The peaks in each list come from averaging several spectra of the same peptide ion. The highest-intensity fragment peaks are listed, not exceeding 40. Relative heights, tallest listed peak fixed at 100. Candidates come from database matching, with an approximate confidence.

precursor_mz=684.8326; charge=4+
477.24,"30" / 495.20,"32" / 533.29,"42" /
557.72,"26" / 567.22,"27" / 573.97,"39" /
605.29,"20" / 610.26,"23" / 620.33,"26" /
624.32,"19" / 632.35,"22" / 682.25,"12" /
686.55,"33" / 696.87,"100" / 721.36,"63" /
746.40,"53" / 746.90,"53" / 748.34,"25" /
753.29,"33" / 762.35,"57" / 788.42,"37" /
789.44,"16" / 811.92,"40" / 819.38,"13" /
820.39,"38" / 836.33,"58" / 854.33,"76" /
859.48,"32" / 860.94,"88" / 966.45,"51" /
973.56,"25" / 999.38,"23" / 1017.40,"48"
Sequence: NEWHN(deam)ATYPMVPGHEIAGVVTEVGK
Estimated confidence: toss-up
Close rivals: N(deam)EWHNATYPMVPGHEIAGVVTEVGK - toss-up
Localization is not certain.
What each peak is under the best match:
ion	m/z
y5	533.29
b9^2	557.72
b4	567.22
y17^3	573.97
internal PGHEIA	605.29
y6	632.35
b5	682.25
y14^2	696.87
y15^2	746.40
y15^2 M+1	746.90
b6	753.29
y16^2	811.92
b7-H2O	836.33
b7	854.33
y9	859.48
b8-H2O	999.38
b8	1017.40

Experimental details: Organism(s): Zea mays. Precursors were fragmented using CID.